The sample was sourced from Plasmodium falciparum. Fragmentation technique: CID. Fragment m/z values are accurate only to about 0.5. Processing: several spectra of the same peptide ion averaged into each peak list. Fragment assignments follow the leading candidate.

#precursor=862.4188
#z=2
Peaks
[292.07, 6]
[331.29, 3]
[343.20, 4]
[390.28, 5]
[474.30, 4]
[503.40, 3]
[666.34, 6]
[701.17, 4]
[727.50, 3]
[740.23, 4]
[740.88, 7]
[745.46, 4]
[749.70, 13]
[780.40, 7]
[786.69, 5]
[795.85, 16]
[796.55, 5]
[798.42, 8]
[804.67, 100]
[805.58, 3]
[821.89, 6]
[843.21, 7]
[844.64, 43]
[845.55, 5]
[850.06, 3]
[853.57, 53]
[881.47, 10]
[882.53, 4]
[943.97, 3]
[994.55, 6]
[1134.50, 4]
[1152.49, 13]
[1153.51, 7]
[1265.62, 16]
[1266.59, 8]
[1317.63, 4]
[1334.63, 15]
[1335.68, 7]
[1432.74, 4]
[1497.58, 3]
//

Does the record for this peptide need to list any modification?
Yes (phosphorylation on S3).

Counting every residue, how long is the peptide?
Number of residues: 14.

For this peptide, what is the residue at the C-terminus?
Lysine, symbol K.

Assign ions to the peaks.
390.28 [y3 +NEK] | 503.40 [y4 +I] | 666.34 [y5 +Y] | 780.40 [y6 +N] | 881.47 [y7 +T] | 994.55 [y8 +L] | 1152.49 [y10 +GT] | 1265.62 [y11 +L] | 1432.74 [y12 +S(ph)] | 798.42 [y13(2+) +Y] | 292.07 [b2 +KY] | 1334.63 [b11] | 1134.50 [y10-H2O] | 749.70 [y13-H3PO4(2+)] | 474.30 [b4-H3PO4] | 745.46 [b7-H3PO4] | 1317.63 [b11-NH3] | 853.57 [p-H2O(2+)] | 882.53 [y7 isotope] | 1153.51 [y10 isotope] | 1266.59 [y11 isotope] | 1335.68 [b11 isotope]

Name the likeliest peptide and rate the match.
KYS(ph)LGTLTNYINEK (98%)

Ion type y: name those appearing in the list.
y3, y4, y5, y6, y7, y8, y10, y11, y12 and y13.

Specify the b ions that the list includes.
b2 and b11.